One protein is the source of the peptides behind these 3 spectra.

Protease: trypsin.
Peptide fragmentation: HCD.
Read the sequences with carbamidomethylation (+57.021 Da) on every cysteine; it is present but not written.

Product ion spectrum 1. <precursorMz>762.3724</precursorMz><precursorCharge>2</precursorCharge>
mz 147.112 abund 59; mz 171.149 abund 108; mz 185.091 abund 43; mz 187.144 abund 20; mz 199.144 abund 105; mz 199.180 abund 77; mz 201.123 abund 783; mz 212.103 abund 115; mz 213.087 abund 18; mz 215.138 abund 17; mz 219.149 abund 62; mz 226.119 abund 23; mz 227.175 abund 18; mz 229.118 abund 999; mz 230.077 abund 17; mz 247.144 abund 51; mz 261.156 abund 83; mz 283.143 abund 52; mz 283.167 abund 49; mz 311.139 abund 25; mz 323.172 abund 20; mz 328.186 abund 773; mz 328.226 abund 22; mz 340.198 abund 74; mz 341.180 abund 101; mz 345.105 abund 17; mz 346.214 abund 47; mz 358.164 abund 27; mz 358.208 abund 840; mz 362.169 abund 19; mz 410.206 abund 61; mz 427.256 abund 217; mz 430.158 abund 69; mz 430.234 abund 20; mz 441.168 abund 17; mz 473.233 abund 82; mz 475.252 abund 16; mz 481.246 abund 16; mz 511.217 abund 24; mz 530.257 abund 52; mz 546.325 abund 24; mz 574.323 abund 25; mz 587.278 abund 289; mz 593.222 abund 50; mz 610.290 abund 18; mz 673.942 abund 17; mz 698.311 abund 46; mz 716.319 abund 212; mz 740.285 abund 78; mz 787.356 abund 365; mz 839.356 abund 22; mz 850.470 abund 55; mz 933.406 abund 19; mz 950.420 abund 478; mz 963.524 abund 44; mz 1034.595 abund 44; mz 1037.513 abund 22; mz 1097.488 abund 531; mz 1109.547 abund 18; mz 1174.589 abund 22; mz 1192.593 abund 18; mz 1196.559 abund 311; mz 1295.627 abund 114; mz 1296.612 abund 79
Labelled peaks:
mz,ion
229.12,b2
358.21,y3
201.12,a2
328.19,b3
1097.49,y10
950.42,y9
787.36,y8
1196.56,y11
587.28,y6
427.26,b4
716.32,y7
212.10,internal PN
1295.63,y12
171.15,internal VV-CO
199.14,internal VV
341.18,y3-NH3
261.16,y2
473.23,y4
340.20,y3-H2O
219.15,internal VF-CO
410.21,internal VFY
147.11,y1
530.26,y5
283.14,internal FY-CO
247.14,internal VF
346.21,internal VVF
698.31,y7-H2O
185.09,internal DP-CO
574.32,b5
311.14,internal FY
511.22,internal FYAE
546.33,a5
213.09,internal DP
230.08,internal GGD
481.25,internal VFYA
Sequences that fit:
- DIVVFYAEGGDPNK (0.99)

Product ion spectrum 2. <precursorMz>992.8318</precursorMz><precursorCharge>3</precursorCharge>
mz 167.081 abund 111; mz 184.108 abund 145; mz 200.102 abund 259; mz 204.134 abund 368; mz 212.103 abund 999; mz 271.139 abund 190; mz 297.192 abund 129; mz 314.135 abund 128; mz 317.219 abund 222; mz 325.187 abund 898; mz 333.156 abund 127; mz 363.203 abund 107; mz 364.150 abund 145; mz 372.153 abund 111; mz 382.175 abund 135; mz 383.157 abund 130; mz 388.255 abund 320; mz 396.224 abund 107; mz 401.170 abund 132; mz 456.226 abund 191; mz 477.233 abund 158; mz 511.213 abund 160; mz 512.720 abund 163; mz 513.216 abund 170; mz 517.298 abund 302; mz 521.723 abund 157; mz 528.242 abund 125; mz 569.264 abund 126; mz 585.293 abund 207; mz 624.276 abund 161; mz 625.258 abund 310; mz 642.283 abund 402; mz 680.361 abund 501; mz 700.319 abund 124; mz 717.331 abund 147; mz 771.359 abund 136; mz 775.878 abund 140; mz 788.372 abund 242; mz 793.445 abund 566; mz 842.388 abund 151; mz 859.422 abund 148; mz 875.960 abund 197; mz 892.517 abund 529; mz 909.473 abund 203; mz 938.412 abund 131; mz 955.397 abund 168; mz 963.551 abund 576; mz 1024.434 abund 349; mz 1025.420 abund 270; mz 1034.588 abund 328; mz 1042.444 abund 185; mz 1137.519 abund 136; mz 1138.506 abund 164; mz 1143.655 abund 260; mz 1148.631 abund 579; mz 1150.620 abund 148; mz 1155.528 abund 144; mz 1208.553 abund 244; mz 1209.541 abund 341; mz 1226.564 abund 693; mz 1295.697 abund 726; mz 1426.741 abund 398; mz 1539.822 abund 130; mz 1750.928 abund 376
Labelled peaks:
mz,ion
212.10,internal NP
325.19,internal PNL
1295.70,y12
1226.56,b12
1148.63,y11
963.55,y9
793.45,y7
892.52,y8
680.36,y6
642.28,b6
1426.74,y13
1750.93,y16
204.13,y2
1024.43,b10-H2O
1209.54,b12-NH3
1034.59,y10
388.26,y4
625.26,b6-NH3
517.30,y5
1025.42,b10-NH3
200.10,b2
1208.55,b12-H2O
317.22,y3
875.96,y16^2
456.23,internal PNLM
271.14,b3
1042.44,b10
1138.51,b11-NH3
624.28,b6-H2O
511.21,b5-NH3
477.23,internal LYEA
184.11,internal NP-CO
364.15,internal YEA
1155.53,b11
1137.52,b11-H2O
382.18,b4-NH3
401.17,internal PTDS
1539.82,y14
314.14,internal PTD
333.16,internal FNA
528.24,b5
372.15,internal QEN
396.22,internal LAPN
Sequences that fit:
- QAAQENPTDSLAPNLMFNAAVLYEALGK (0.99)

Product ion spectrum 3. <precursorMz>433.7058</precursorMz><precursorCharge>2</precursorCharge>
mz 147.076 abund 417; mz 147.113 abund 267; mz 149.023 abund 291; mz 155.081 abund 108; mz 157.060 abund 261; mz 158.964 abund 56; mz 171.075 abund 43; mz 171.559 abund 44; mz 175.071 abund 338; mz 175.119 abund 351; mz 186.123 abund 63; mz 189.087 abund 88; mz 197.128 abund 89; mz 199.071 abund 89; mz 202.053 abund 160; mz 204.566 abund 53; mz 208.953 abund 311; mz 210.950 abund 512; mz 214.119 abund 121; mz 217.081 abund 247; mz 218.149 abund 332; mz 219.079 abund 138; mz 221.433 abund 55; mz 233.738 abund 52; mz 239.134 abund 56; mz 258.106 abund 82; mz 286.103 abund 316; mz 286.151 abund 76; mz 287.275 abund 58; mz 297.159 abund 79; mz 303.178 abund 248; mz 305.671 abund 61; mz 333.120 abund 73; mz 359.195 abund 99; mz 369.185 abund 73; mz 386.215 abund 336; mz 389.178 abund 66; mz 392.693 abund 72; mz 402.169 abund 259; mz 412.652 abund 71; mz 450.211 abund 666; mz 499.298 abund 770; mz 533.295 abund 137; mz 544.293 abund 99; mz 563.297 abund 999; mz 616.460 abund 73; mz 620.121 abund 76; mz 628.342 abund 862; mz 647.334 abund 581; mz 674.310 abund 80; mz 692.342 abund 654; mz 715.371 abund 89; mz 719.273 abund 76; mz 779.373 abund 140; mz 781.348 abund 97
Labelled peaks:
mz,ion
563.30,y4
628.34,y5-CH4SO
499.30,y4-CH4SO
450.21,y3
692.34,y5
147.08,a2
175.12,y1
175.07,b2
386.22,y3-CH4SO
286.10,b3-H2O
157.06,b2-H2O
303.18,y2
779.37,y6
715.37,y6-CH4SO
286.15,y2-NH3
Sequences that fit:
- SSEIM(ox)QR (0.99)

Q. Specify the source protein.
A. Adventurous gliding motility protein U (B9G79_14345, A0A1Z3NB59, Bdellovibrio bacteriovorus).

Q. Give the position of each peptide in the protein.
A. SSEIMQR (89-95), DIVVFYAEGGDPNK (331-344), QAAQENPTDSLAPNLMFNAAVLYEALGK (773-800).

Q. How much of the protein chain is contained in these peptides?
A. 49 of the 1066 residues, or 5%.